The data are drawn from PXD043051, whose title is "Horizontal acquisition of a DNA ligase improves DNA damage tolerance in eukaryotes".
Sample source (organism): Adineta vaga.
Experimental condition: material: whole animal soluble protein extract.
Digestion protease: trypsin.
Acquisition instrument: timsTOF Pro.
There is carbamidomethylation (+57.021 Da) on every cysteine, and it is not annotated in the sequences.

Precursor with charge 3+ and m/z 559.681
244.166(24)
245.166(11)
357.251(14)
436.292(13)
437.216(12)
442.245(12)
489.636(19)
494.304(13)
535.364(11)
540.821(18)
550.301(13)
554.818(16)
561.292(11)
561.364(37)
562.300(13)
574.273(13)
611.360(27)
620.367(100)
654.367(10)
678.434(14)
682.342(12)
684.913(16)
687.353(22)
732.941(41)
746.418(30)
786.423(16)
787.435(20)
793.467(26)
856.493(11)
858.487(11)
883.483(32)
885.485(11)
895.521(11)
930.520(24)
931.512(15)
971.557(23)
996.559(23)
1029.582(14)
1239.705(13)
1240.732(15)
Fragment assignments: 244.17 = y2 +PK; 357.25 = y3 +L; 494.30 = y4 +H; 678.43 = y6 +AL; 793.47 = y7 +D; 930.52 = y8 +H; 1029.58 = y9 +V; 620.37 = y11++ +PI; 732.94 = y13++ +PK; 535.36 = b5; 611.36 = y11-H2O++; 436.29 = internal-LPKP; 437.22 = internal-HDAL; 562.30 = internal-PIVHD
Assignment: VLPKPIVHDALHLPK
Chance of being right: 99%
Modifications: none
Formula: C80H133N21O18
Calculated mass: 1676.0137 Da
Cleavages seen: 10 of 14
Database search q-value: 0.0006
Order not shown by the fragments: V1-L2, P3-K4, A10-L11, P14-K15